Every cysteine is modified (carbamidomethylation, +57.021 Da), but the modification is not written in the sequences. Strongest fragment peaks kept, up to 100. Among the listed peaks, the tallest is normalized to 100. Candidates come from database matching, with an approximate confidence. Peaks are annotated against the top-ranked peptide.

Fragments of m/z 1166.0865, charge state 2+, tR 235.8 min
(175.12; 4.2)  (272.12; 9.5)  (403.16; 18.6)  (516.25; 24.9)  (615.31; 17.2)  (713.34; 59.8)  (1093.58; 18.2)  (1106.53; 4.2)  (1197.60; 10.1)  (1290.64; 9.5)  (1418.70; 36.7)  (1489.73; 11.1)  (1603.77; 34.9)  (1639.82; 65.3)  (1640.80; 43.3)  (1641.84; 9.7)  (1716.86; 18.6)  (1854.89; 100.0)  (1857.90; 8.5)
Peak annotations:
- 1106.53: y10
- 1290.64: y12 +AL
- 1418.70: y14 +GA
- 1489.73: y15 +A
- 1603.77: y16 +N
- 1716.86: y17 +L
- 272.12: b3 +AAE
- 403.16: b4 +M
- 516.25: b5 +I
- 615.31: b6 +V
Possible identities:
#1 AAEMIVLNAGAALYAADHAMSLK: probable
Chemical formula: C102H167N27O31S2 | Calculated monoisotopic mass: 2330.1763 Da | Precursor mass error: -7.6 ppm | Bond coverage: 9 of 22 | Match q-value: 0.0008 | Protein match: Anthranilate phosphoribosyltransferase (trpD, Q88QR7) | Protein positions: 292-314 | Organism: Pseudomonas putida | Observed mass: 2330.158 Da | Order taken from the database: A1-E3, G10-A11, A12-L13, Y14-K23

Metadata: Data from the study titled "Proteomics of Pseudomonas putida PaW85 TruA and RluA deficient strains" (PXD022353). The sample originates from Pseudomonas putida KT2440. Sample details: strain: PaW85 (KT2440 isogenic); material: whole cells; genotype: truA deletion; medium: M9 glucose + casamino acids; time: mid-log phase. The protease used was trypsin. The experiment used LTQ Orbitrap XL as its mass spectrometer.